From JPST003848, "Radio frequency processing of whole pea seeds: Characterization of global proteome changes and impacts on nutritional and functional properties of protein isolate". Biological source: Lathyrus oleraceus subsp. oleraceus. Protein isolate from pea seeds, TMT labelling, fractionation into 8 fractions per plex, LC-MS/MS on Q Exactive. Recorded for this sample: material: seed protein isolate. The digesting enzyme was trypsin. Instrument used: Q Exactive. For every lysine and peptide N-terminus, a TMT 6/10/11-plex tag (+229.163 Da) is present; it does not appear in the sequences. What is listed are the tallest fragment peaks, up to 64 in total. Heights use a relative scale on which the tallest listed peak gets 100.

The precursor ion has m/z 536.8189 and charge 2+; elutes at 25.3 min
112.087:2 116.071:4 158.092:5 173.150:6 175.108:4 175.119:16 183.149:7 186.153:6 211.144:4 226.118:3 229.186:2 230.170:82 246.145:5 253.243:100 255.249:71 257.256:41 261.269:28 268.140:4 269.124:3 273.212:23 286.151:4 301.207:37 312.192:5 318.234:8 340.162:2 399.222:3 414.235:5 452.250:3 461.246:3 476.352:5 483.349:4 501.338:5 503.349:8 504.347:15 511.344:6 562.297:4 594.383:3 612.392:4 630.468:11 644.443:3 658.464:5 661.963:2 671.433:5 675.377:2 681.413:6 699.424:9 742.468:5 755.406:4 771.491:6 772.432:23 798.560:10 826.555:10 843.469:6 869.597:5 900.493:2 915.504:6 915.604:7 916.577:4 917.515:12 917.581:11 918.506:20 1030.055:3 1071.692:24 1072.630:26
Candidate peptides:
1. APLTSAQR 0.99
PTMs: only the fixed ones | Molecular formula: C43[13C]4H82N13[15N]O14 | Calculated mass: 1071.6239 Da | Precursor mass error: -0.7 ppm | Backbone bonds with an ion: 6 of 7
Peak assignments:
112.087 2 immonium R-NH3
116.071 4 ?
158.092 5 y1-NH3
173.150 6 ?
175.108 4 ?
175.119 16 y1
183.149 7 ?
186.153 6 ?
211.144 4 ?
226.118 3 ?
229.186 2 ?
230.170 82 tag ion
246.145 5 ?
253.243 100 ?
255.249 71 ?
257.256 41 ?
261.269 28 ?
268.140 4 ?
269.124 3 ?
273.212 23 a1
286.151 4 y2-NH3
301.207 37 b1
312.192 5 PLT internal
318.234 8 ?
340.162 2 ?
399.222 3 PLTS internal
414.235 5 ?
452.250 3 ?
461.246 3 y4
476.352 5 ?
483.349 4 a3
501.338 5 ?
503.349 8 ?
504.347 15 ?
511.344 6 b3
562.297 4 y5
594.383 3 b4-H2O
612.392 4 b4
630.468 11 ?
644.443 3 ?
658.464 5 ?
661.963 2 ?
671.433 5 a5
675.377 2 y6
681.413 6 b5-H2O
699.424 9 b5
742.468 5 ?
755.406 4 y7-NH3
771.491 6 ?
772.432 23 y7
798.560 10 ?
826.555 10 ?
843.469 6 ?
869.597 5 ?
900.493 2 ?
915.504 6 ?
915.604 7 ?
916.577 4 ?
917.515 12 ?
917.581 11 ?
918.506 20 ?
1030.055 3 ?
1071.692 24 ?
1072.630 26 precursor